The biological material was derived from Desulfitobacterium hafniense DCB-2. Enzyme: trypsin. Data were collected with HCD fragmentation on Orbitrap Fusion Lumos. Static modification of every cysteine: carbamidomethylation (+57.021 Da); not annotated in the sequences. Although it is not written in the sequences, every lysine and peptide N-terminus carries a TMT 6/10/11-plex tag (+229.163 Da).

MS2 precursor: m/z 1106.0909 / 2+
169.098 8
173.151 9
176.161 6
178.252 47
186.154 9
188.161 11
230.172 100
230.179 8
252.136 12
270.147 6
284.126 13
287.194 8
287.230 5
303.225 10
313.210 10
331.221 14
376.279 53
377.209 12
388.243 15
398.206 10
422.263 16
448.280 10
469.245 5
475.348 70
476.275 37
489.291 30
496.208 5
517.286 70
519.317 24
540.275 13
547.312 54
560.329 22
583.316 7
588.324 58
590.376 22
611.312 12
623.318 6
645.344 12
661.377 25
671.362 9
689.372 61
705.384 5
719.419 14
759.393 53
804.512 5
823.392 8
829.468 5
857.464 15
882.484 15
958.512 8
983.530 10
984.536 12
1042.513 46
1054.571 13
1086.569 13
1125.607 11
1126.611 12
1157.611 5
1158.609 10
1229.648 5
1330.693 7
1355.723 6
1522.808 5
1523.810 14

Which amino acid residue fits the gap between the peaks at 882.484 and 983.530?
Difference 101.046, in line with threonine (T) (residue mass 101.048).

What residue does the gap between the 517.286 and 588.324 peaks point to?
The spacing of 71.038 matches alanine (A), whose residue mass is 71.037.

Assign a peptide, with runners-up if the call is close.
{"TGEATPATQAATYEDVK": "99%"}

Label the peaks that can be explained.
169.098 PA internal, 230.172 tag ion, 252.136 ATP-H2O internal, 270.147 ATP internal, 303.225 a_1, 331.221 b_1, 376.279 y_1, 388.243 b_2, 398.206 PATQ internal, 469.245 PATQA internal, 475.348 y_2, 489.291 a_3, 517.286 b_3, 560.329 a_4, 588.324 b_4, 590.376 y_3, 661.377 a_5, 671.362 b_5-H2O, 689.372 b_5, 719.419 y_4, 829.468 a_7, 857.464 b_7, 882.484 y_5, 958.512 b_8, 983.530 y_6, 984.536 y_6 M+1, 1054.571 y_7, 1086.569 b_9, 1125.607 y_8, 1126.611 y_8 M+1, 1157.611 b_10, 1522.808 y_12

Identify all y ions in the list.
y1, y2, y3, y4, y5, y6, y7, y8 and y12.

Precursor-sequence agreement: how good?
Compared with the calculated m/z (1106.0809), the error amounts to +9.0 ppm.